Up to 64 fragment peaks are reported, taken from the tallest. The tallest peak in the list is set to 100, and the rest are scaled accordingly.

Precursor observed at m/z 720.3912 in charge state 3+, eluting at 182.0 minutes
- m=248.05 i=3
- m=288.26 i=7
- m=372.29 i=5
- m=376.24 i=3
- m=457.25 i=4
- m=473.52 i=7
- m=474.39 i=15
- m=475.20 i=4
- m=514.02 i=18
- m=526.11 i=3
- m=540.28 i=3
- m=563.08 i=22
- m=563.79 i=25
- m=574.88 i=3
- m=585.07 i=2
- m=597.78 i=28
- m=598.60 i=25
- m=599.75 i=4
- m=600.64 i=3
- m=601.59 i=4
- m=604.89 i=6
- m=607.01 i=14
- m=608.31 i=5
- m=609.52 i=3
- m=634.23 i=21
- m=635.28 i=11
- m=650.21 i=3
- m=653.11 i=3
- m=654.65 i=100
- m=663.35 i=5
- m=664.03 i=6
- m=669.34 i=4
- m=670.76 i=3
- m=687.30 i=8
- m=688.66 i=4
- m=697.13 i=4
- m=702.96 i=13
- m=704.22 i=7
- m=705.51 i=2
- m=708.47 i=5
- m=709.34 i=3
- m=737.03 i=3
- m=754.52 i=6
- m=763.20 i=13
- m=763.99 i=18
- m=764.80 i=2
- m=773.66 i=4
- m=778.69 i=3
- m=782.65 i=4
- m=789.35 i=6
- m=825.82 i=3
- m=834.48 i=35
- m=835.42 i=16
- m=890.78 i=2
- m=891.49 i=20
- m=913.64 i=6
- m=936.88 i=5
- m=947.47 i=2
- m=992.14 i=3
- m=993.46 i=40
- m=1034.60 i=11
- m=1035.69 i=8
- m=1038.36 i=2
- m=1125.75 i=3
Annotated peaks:
288.26: y2
372.29: b2
474.39: y3
475.20: y3 isotope
514.02: b8++
563.79: b9++
597.78: b10-H2O++
607.01: b10++
634.23: y4
635.28: y4 isotope
654.65: b11-H2O++
687.30: b5
688.66: y11++
737.03: y12++
834.48: y6
835.42: y6 isotope
913.64: b7
947.47: y7
993.46: b16++
1034.60: y8
1035.69: y8 isotope
1125.75: b9
Suggested sequence: (tmt)-AAPMSPELVSLLSC(cam)WLR - firm
Mods: a TMT 6/10/11-plex tag on the N-terminus and carbamidomethylation on C14
Monoisotopic mass: 2158.1482 Da
Bonds covered: 12 of 16
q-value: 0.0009
Organism: Paratrimastix pyriformis
Observed mass: 2158.152 Da
Order not shown by the fragments: A1-A2, P3-S5, L12-S13

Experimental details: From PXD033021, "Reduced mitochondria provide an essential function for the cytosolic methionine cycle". The sample was obtained from Paratrimastix pyriformis. Sample conditions: material: cells; tmt channels: differential centrifugation subcellular fractions (LOPIT). The digest was prepared with trypsin. MS2 spectra: CID, acquired on Orbitrap Fusion. MS2 resolution: low (0.5 m/z tolerance).